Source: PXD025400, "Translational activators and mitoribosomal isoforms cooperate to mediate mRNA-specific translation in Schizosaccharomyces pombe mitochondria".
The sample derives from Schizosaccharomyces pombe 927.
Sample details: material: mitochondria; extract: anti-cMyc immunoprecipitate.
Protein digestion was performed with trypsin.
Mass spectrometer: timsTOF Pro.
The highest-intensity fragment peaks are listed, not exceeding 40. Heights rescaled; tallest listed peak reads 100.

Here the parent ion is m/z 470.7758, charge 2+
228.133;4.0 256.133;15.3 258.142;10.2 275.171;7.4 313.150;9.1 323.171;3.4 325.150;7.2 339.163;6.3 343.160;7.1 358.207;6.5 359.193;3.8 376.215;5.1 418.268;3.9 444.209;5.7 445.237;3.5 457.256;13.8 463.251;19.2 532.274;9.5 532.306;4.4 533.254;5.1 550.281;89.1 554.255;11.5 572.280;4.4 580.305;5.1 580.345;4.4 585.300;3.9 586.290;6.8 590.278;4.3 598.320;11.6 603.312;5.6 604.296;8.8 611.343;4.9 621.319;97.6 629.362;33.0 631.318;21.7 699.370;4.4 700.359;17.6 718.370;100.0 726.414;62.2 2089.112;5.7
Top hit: TLPPNTLGK 0.99
Mods: none; Theoretical neutral mass: 939.5389 Da; Share of listed intensity explained: 18%; Bonds covered: 4 of 8; Protein: Ubiquinone biosynthesis protein coq4, mitochondrial (coq4, O94453); Location: 128-136; Neutral mass: 939.537 Da; Residues the ladder does not order: T1-L2, T6-K9
Peak labels: 258.142 y5-NH3²⁺ | 418.268 y4 | 532.306 y5 | 611.343 y6-H2O | 629.362 y6 | 726.414 y7